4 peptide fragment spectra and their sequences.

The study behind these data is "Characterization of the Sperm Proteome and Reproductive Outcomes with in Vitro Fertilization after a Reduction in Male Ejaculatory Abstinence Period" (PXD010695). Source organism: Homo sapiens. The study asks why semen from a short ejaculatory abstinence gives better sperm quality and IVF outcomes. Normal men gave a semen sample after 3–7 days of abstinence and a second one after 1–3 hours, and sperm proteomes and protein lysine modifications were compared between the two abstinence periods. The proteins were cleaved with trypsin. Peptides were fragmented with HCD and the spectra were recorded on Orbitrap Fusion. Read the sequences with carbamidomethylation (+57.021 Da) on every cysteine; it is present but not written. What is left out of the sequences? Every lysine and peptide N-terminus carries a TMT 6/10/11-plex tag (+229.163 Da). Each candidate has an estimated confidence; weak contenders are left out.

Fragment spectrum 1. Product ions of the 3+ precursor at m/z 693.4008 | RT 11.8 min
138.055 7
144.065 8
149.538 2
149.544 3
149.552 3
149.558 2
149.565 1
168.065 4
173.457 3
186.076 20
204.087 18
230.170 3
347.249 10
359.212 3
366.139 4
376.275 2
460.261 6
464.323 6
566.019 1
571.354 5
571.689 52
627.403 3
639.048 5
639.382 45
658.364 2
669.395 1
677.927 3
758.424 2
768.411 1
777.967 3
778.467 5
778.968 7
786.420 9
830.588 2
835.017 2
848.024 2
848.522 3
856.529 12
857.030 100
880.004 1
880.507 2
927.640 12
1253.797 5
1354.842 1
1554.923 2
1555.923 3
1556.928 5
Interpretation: ETPTQPPKK, carrying O-linked sugar of composition HexNAc1Hex1 (+365.132 Da) at an undetermined site
Confidence: high
Observed mass: 2077.181 Da
Fragment ions: 138.055 -> HexNAc fragment, 144.065 -> HexNAc fragment, 168.065 -> HexNAc-2H2O, 186.076 -> HexNAc-H2O, 204.087 -> HexNAc, 230.170 -> cleaved tag, 359.212 -> b1, 366.139 -> HexHexNAc, 376.275 -> y1, 460.261 -> b2, 464.323 -> y4++, 571.689 -> Y0+++, 627.403 -> y7++, 639.382 -> Y1+++, 658.364 -> b4, 669.395 -> b8++, 677.927 -> y8++, 758.424 -> a5, 768.411 -> b5-H2O, 786.420 -> b5, 830.588 -> y3, 857.030 -> Y0++, 927.640 -> y4, 1253.797 -> y7, 1354.842 -> y8

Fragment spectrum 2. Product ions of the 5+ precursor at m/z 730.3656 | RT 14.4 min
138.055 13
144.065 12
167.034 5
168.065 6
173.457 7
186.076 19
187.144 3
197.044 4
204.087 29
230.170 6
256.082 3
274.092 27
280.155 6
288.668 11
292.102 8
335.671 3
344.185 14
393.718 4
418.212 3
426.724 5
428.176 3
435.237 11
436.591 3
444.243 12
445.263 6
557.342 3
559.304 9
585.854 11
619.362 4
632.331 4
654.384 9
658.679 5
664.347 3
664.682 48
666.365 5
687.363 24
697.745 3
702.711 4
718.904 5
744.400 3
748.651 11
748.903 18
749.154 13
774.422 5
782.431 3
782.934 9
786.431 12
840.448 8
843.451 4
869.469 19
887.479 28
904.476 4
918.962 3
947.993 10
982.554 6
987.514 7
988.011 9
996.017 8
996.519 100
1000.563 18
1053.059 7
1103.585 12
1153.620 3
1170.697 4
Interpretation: SQNQVTIPSQDQEHGHKENK with O-linked sugar of composition HexNAc1Hex1NeuAc1 (+656.228 Da); the site is not settled
Confidence: high
Observed mass: 3646.792 Da
Fragment ions: 138.055 -> HexNAc fragment, 144.065 -> HexNAc fragment, 168.065 -> HexNAc-2H2O, 186.076 -> HexNAc-H2O, 204.087 -> HexNAc, 230.170 -> cleaved tag, 274.092 -> NeuAc-H2O, 292.102 -> NeuAc, 428.176 -> int PSQD, 436.591 -> y7+++, 445.263 -> b2, 557.342 -> y5++, 559.304 -> b3, 585.854 -> y6++, 619.362 -> y3, 632.331 -> y12+++, 654.384 -> y7++, 664.682 -> y13+++, 687.363 -> b4, 718.904 -> y8++, 748.651 -> Y0++++, 748.903 -> Y0++++ M+1, 749.154 -> Y0++++ M+2, 774.422 -> y9-NH3++, 782.934 -> y9++, 786.431 -> b5, 840.448 -> y10++, 869.469 -> b6-H2O, 887.479 -> b6, 904.476 -> y11++, 947.993 -> y12++, 982.554 -> b7-H2O, 987.514 -> y13-H2O++, 988.011 -> y13-NH3++, 996.519 -> y13++, 1000.563 -> b7, 1053.059 -> y14++, 1103.585 -> y15++, 1170.697 -> y6

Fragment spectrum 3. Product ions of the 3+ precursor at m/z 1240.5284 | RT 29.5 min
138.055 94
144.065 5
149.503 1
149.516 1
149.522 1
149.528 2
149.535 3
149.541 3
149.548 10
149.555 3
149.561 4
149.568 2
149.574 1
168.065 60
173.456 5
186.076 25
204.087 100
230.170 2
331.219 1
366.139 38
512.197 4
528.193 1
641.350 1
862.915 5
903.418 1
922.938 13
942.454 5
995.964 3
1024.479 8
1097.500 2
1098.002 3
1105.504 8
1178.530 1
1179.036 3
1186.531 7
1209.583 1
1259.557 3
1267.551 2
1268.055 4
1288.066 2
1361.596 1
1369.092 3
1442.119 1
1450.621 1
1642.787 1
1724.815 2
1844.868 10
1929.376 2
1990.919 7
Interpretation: TFYWDFYTNR carrying about 2077 Da of N-glycan of unsettled composition, taking the precursor as the M+1 isotope peak
Confidence: high
Observed mass: 3718.563 Da
Fragment ions: 138.055 -> HexNAc fragment, 144.065 -> HexNAc fragment, 168.065 -> HexNAc-2H2O, 186.076 -> HexNAc-H2O, 204.087 -> HexNAc, 230.170 -> cleaved tag, 331.219 -> b1, 366.139 -> HexHexNAc, 512.197 -> HexHexNAcFuc, 528.193 -> Hex2HexNAc, 641.350 -> b3, 922.938 -> Y1++, 942.454 -> b5, 995.964 -> Y1+Fuc++, 1024.479 -> Y2++, 1097.500 -> Y2+Fuc++, 1098.002 -> Y2+Fuc++ M+1, 1105.504 -> Y3++, 1186.531 -> Y4++, 1267.551 -> Y5++, 1268.055 -> Y5++ M+1, 1844.868 -> Y1, 1990.919 -> Y1+Fuc

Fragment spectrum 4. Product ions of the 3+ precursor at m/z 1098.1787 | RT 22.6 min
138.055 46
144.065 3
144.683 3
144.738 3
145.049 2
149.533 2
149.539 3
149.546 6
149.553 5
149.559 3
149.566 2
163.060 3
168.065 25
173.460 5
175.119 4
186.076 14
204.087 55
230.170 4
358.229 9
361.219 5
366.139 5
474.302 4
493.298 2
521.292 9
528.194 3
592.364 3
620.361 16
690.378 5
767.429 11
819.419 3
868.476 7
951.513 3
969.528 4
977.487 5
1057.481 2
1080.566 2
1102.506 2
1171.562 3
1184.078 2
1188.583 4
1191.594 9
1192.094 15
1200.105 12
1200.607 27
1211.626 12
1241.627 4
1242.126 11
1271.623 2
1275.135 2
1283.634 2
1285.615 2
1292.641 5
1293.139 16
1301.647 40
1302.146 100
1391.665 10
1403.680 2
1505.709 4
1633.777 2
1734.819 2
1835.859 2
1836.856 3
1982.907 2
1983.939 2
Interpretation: QYVFTTQNPNGTESEISVR with an N-glycan of about 892 Da, composition not settled, taking the precursor as the M+1 isotope peak
Confidence: high
Observed mass: 3291.514 Da
Fragment ions: 138.055 -> HexNAc fragment, 144.065 -> HexNAc fragment, 168.065 -> HexNAc-2H2O, 175.119 -> y1, 186.076 -> HexNAc-H2O, 204.087 -> HexNAc, 230.170 -> cleaved tag, 358.229 -> b1, 361.219 -> y3, 366.139 -> HexHexNAc, 474.302 -> y4, 493.298 -> a2, 521.292 -> b2, 528.194 -> Hex2HexNAc, 592.364 -> a3, 620.361 -> b3, 690.378 -> y6, 767.429 -> b4, 819.419 -> y7, 868.476 -> b5, 951.513 -> b6-H2O, 969.528 -> b6, 977.487 -> y9, 1171.562 -> y11-NH3, 1188.583 -> y11, 1200.105 -> Y0++, 1200.607 -> Y0++ M+1, 1211.626 -> b8, 1301.647 -> Y1++, 1302.146 -> Y1++ M+1